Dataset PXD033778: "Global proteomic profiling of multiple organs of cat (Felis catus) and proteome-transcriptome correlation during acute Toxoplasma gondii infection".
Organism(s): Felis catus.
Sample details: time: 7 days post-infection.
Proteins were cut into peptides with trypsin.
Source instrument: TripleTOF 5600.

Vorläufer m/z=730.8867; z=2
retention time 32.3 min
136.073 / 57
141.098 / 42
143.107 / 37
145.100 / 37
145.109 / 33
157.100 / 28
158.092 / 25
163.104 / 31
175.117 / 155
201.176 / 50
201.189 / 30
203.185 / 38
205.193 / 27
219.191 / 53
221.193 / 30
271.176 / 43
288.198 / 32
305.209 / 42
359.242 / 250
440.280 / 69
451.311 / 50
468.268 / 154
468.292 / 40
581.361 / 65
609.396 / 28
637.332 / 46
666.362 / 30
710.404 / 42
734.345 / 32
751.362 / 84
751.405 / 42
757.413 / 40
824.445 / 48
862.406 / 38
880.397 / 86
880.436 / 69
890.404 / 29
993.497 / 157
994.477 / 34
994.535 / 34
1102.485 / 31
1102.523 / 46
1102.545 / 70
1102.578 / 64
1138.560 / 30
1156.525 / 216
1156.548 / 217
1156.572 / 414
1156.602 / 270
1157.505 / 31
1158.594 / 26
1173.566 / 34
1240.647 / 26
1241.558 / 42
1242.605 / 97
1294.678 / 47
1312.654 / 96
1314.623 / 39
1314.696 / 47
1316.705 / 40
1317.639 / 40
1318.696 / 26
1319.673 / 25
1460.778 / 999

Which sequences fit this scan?
[iTRAQ8plex]-YLENYDAIR
Confidence in the match: 0.99

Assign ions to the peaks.
* 359.24 = y(3)
* 1156.55 = b(7)-NH3
* 993.50 = y(8)
* 175.12 = y(1)
* 468.27 = b(1)
* 751.36 = y(6)
* 1102.55 = b(6)
* 440.28 = a(1)
* 581.36 = b(2)
* 136.07 = Y immonium
* 824.45 = b(4)
* 637.33 = y(5)
* 271.18 = y(2)-NH3
* 710.40 = b(3)
* 862.41 = y(7)-H2O
* 1173.57 = b(7)
* 288.20 = y(2)
* 734.35 = y(6)-NH3
* 158.09 = y(1)-NH3

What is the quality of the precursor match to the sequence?
The calculated m/z is 730.8880, so the error is -1.7 ppm.

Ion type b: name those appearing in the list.
b1, b2, b3, b4, b6 and b7.

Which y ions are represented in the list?
y1, y2, y3, y5, y6 and y8.

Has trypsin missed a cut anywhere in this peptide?
No missed sites.